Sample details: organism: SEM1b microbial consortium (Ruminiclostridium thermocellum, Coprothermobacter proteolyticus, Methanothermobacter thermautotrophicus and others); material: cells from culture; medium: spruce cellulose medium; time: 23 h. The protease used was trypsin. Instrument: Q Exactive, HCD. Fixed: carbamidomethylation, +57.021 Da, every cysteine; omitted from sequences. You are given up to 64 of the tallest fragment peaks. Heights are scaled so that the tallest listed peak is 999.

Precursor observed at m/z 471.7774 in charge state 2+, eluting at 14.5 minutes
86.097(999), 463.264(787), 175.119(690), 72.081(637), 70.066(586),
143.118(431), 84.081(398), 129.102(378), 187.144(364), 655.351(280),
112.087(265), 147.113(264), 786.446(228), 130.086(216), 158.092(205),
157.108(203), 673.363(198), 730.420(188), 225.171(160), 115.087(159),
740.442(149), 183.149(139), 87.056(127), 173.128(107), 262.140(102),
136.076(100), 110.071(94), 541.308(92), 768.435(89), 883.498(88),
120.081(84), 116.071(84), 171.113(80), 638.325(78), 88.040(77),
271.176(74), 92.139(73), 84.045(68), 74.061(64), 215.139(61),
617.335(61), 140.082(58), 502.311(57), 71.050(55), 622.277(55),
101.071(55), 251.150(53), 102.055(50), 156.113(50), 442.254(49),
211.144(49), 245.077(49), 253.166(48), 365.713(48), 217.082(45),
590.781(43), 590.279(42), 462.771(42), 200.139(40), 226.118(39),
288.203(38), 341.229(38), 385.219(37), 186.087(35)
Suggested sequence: RLAEANLR
P(correct): 99%
Runners-up: none in contention
Modifications: none | Precursor mass error: -0.4 ppm | Matched intensity: 45% | Bonds covered: 6 of 7 | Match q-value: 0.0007 | Neutral mass: 941.540 Da
Annotated peaks: y1 +R (175.119); y2 +L (288.203); y6 (673.363); y7 +L (786.446); b3 +RLA (341.229); b5 +EA (541.308); b6 +N (655.351); b7 +L (768.435); y1-H2O (157.108); y1-NH3 (158.092); y2-NH3 (271.176); y3-NH3 (385.219); b2-NH3 (253.166); b6-NH3 (638.325); a7 (740.442); precursor-H2O^2 (462.771); precursor-NH3^2 (463.264); Imm-E-H2O (84.045); Imm-L/I (86.097); Imm-N (87.056); Imm-E (102.055); Imm-R-NH3 (112.087)